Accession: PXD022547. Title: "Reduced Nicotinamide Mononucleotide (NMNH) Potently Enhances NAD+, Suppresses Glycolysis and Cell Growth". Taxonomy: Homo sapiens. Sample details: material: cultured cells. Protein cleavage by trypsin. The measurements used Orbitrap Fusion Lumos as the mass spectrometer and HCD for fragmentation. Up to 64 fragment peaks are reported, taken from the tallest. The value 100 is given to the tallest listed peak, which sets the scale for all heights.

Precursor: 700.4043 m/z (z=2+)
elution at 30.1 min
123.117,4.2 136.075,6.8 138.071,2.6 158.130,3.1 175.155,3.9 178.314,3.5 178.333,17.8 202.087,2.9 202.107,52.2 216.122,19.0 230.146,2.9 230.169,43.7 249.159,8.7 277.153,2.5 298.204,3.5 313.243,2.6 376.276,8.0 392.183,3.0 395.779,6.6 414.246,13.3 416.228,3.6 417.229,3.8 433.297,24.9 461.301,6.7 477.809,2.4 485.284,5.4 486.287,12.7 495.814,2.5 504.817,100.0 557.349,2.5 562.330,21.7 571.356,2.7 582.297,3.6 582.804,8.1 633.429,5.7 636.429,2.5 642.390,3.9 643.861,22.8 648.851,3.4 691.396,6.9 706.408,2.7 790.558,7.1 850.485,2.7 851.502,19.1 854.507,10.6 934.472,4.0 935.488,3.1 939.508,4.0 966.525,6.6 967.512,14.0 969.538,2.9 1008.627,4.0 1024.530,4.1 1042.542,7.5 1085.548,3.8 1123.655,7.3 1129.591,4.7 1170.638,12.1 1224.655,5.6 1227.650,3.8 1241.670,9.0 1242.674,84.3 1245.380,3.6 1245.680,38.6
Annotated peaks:
376.276 y1 +K[TMT6plex]
433.297 y2 +G
790.558 y3 +K[TMT6plex]
461.301 y4++ +M
1008.627 y5 +S
504.817 y5++
1123.655 y6 +D
562.330 y6++
643.861 y7++ +Y
277.153 b2 +LY
392.183 b3 +D
967.512 b6 +SMK[TMT6plex]
1024.530 b7 +G
495.814 y5-H2O++
249.159 a2
691.396 parent-H2O++
136.075 imm. Y
230.169 tag ion
Shortlist: {"LYDSMK[TMT6plex]GK[TMT6plex]": "99%"}
Theoretical neutral mass: 1398.7947 Da
Share of listed intensity explained: 41%
Bonds covered: 7 of 7
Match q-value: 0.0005